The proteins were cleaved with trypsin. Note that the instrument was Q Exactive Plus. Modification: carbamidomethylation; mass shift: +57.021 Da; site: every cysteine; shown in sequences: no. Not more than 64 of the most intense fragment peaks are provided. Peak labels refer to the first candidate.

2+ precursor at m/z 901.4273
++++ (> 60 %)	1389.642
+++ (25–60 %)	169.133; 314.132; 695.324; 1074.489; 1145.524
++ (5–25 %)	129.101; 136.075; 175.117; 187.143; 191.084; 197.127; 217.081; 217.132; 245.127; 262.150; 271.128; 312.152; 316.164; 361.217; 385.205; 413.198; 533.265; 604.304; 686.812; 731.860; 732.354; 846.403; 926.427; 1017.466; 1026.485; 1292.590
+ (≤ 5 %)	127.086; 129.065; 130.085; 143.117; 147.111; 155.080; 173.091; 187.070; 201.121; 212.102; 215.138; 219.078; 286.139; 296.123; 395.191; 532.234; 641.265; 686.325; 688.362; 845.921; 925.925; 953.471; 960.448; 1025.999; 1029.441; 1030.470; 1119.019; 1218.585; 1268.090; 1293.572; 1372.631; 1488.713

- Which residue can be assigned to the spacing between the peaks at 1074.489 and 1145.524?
  The two peaks differ by 71.035; this matches alanine (A), residue mass 71.037.

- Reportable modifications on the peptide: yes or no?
  No, there is none to report.

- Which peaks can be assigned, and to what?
  129.065 -> internal-AG; 169.133 -> internal-PV-CO; 175.117 -> y1; 197.127 -> internal-PV; 217.081 -> b2; 245.127 -> y2-NH3; 262.150 -> y2; 286.139 -> a3; 296.123 -> b3-H2O; 312.152 -> internal-DPV; 314.132 -> b3; 316.164 -> internal-PFA; 361.217 -> y3; 385.205 -> a4; 395.191 -> b4-H2O; 413.198 -> b4; 533.265 -> y5; 604.304 -> y6; 686.325 -> y14-H2O^2; 686.812 -> y14-NH3^2; 695.324 -> y14^2; 732.354 -> y7; 846.403 -> y8; 960.448 -> y9; 1017.466 -> y10; 1074.489 -> y11; 1145.524 -> y12; 1292.590 -> y13; 1372.631 -> y14-NH3; 1389.642 -> y14; 1488.713 -> y15

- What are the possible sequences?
  TDPVPFAGGNNQAGDVSR, almost certain, 99%

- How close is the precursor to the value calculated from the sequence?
  Calculated m/z: 901.4268; error: +0.5 ppm.